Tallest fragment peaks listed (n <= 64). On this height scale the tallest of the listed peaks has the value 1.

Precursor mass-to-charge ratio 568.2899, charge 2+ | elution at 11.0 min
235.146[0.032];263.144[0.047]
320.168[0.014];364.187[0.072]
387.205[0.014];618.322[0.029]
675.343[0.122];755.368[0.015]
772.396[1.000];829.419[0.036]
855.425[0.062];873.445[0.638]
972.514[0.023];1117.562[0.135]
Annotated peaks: 618.32 -> y5, 675.34 -> y6, 772.40 -> y7, 873.45 -> y8, 972.51 -> y9, 364.19 -> b3, 755.37 -> y7-NH3, 235.15 -> a2
Likeliest peptide: YVTPGSEQVR
P(correct): 99%
PTMs: none
Calculated monoisotopic mass: 1134.5669 Da
Precursor mass error: -1.5 ppm
Measured neutral mass: 1134.565 Da
Residues the ladder does not order: S6-R10

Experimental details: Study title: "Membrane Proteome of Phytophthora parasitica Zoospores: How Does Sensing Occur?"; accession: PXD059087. Derived from Phytophthora nicotianae. Conditions of this sample: material: zoospore cell body membrane fraction; time: zoospore stage; medium: V8 liquid medium, then 2% water agar for 7 days, zoospores released in water; extract: membrane-enriched (Mem-PER), SDS-PAGE gel band in-gel tryptic digest. Enzyme: trypsin. Run on timsTOF Pro.